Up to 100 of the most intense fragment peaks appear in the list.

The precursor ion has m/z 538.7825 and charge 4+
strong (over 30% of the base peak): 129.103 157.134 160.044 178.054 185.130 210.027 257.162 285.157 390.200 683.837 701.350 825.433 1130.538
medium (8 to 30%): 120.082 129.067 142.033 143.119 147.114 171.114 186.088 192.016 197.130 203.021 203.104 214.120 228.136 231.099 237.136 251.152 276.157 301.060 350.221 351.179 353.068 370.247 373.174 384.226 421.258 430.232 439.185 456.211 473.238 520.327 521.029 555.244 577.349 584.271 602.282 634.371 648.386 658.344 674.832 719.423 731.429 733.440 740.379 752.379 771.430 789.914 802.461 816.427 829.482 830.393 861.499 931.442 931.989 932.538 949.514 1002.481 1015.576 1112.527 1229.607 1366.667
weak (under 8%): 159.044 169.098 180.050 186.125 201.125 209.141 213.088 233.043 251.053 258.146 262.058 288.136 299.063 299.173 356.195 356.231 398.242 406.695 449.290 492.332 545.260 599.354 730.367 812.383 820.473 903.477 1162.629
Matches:
- (cam)-LAGGVAVIHVGAATEVEMNEK - unlikely
- LAGGVAVIH(cam)VGAATEVEMNEK - unlikely
Labelled peaks (top candidate): 147.114 is y1, 276.157 is y2, 390.200 is y3, 171.114 is b1, 299.173 is b3, 356.195 is b4, 129.103 is y1-H2O, 258.146 is y2-H2O, 373.174 is y3-NH3, 143.119 is a1

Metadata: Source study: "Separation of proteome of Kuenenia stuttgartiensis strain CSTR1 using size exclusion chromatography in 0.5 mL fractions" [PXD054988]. The sample derives from Candidatus Kuenenia stuttgartensis. Sample details: run type: fraction series; strain: CSTR1; material: cell extract; extract: size exclusion fraction F17 (0.5 mL); fraction: F17. Proteolysis was carried out with trypsin. Acquisition details: instrument Orbitrap Fusion, fragmentation HCD.